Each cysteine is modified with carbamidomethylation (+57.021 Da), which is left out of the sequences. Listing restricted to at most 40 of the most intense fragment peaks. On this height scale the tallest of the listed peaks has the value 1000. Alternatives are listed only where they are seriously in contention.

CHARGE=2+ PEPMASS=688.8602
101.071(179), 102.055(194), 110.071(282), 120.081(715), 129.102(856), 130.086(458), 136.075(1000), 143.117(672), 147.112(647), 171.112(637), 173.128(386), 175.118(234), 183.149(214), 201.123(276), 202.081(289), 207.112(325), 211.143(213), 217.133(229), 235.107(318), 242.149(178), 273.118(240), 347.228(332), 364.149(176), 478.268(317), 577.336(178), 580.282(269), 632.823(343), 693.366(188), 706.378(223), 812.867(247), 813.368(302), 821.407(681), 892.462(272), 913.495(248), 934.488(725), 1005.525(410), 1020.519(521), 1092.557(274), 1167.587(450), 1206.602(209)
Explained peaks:
y1: 147.112
y3: 347.228
y4: 478.268
y5: 577.336
y6: 706.378
y7: 821.407
y8: 934.488
y9: 1005.525
y10: 1092.557
y11: 1206.602
b2: 171.112
y1-H2O: 129.102
y1-NH3: 130.086
a2: 143.117
internal-ANS: 273.118
immonium E: 102.055
Candidates, best first:
1) VANSALDEVMSLK [0.99]
Mods: none; Calculated monoisotopic mass: 1375.7017 Da; Mass error: +3.0 ppm; Explained intensity: 47%; Backbone bonds with an ion: 10 of 12; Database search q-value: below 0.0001; Protein's organism: Sparus aurata

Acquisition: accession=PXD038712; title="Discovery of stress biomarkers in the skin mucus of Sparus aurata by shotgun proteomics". The sample was prepared from Sparus aurata. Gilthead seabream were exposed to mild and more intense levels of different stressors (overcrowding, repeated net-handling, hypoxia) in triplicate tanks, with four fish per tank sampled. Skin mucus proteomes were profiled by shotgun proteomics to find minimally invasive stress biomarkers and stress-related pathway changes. Experimental condition: material: skin mucus; treatment: hypoxia. The protease used was trypsin. Source instrument: Q Exactive.